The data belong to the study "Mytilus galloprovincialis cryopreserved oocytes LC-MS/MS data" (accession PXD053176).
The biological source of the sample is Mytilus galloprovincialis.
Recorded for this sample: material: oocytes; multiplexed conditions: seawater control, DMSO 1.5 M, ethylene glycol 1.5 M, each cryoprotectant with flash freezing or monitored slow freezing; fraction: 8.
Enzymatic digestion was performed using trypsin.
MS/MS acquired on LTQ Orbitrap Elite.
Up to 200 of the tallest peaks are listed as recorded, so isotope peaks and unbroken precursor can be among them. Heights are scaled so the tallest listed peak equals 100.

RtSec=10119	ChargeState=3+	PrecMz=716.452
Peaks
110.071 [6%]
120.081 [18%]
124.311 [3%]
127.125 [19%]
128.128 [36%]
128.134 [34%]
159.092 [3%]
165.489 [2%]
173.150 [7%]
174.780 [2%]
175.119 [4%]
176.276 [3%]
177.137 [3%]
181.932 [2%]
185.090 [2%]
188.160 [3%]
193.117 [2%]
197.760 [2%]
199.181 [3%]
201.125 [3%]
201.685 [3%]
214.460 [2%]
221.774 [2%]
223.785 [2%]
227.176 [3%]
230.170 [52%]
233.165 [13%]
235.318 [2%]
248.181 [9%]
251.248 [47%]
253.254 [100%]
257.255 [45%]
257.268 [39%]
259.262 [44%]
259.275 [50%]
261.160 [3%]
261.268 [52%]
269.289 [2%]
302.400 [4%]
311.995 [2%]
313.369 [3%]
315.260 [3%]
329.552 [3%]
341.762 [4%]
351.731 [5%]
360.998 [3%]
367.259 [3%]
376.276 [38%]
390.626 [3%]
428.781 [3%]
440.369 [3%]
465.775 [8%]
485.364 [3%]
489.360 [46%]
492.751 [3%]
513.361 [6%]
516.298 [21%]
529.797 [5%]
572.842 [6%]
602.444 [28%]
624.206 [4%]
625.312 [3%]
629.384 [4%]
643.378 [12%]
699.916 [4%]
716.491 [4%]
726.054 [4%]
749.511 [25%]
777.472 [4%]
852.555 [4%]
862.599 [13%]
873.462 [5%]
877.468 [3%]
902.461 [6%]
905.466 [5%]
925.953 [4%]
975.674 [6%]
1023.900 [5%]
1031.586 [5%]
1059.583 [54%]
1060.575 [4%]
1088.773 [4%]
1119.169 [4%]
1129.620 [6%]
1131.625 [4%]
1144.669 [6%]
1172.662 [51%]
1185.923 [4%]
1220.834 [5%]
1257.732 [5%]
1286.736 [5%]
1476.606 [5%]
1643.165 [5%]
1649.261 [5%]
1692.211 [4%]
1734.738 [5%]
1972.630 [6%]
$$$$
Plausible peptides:
1) [+229.1629]-K[+229.1629]DNNELLLFILK[+229.1629] - secure
Elemental formula: C92[13C]12H174N19[15N]3O25 | Explained intensity: 41% | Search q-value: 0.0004 | Stretches of unproven order: K1-D2
Labelled peaks:
- b5, 1059.583
- cleaved tag, 230.170
- b6, 1172.662
- y2, 489.360
- y1, 376.276
- reporter, 128.128
- reporter, 128.134
- y3, 602.444
- y4, 749.511
- reporter, 127.125
- immonium F, 120.081
- y5, 862.599
- b7++, 643.378
- b4++, 465.775
- y6, 975.674
- a6, 1144.669
- b2++, 351.731
- a5, 1031.586
- y7, 1088.773
- b8++, 699.916